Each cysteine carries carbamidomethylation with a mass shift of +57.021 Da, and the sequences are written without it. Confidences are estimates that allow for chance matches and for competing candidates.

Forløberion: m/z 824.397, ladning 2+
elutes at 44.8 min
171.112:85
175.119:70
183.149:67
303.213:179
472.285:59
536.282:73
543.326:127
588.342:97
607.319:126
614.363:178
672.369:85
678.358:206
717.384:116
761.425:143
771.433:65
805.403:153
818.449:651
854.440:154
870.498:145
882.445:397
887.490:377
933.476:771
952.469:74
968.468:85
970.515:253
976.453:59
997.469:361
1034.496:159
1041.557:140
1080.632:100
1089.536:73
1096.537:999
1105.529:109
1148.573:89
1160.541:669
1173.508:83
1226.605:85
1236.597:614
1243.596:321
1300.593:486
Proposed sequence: GLLGM[+15.9949]YDGFAATLM[+15.9949]R, confident, 99%
Mods: oxidation on M5 and oxidation on M14
Formula: C72H114N18O22S2
Share of listed intensity explained: 59%
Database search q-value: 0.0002
Ions assigned:
y1 175.119
y4 536.282
y5 607.319
y6 678.358
y8 882.445
y9 997.469
y10 1160.541
b2 171.112
y4-CH4SO 472.285
y5-CH4SO 543.326
y6-CH4SO 614.363
y7-CH4SO 761.425
y8-CH4SO 818.449
y9-CH4SO 933.476
y10-CH4SO 1096.537
y12-CH4SO 1300.593

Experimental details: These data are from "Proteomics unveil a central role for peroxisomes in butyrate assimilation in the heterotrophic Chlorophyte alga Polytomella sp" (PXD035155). Species of origin: Polytomella sp. SAG 198.80. Sample conditions: strain: SAG 198.80; material: cells; medium: HBP medium with butyrate (1 gC/L); time: exponential growth phase. Digestion protease: trypsin. The measurements were made on Q Exactive HF.